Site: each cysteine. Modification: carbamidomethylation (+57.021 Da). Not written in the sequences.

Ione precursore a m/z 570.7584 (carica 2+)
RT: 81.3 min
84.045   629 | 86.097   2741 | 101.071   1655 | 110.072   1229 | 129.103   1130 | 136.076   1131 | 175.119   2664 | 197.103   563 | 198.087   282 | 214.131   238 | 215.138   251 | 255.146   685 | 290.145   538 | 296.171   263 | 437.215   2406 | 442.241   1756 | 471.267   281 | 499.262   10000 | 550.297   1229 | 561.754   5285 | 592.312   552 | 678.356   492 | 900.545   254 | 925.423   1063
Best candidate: QSSCQLFDR
Confidence: almost certain
Alternatives: none in contention
PTMs: only the fixed ones | Chemical formula: C46H73N15O17S | Calculated monoisotopic mass: 1139.5030 Da | Precursor mass error: -0.6 ppm | Matched intensity: 51% | Bonds covered: 6 of 8 | Source protein: Transcriptional regulator, LysR family (PP_1637, Q88MD6) | Protein's organism: Pseudomonas putida | Precursor neutral mass: 1139.502 Da
Ions assigned:
175.12 → y1
290.15 → y2
437.22 → y3
550.30 → y4
678.36 → y5
925.42 → y7
198.09 → b2-18
101.07 → a1
561.75 → parent-18^2
84.05 → Imm-Q-17
86.10 → Imm-L/I

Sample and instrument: Organism(s): Pseudomonas putida KT2440. The sample: strain: PaW85 (KT2440 isogenic); material: whole cells; genotype: wild type; medium: M9 glucose + casamino acids; time: mid-log phase. The protease used was trypsin. Instrument | LTQ Orbitrap XL.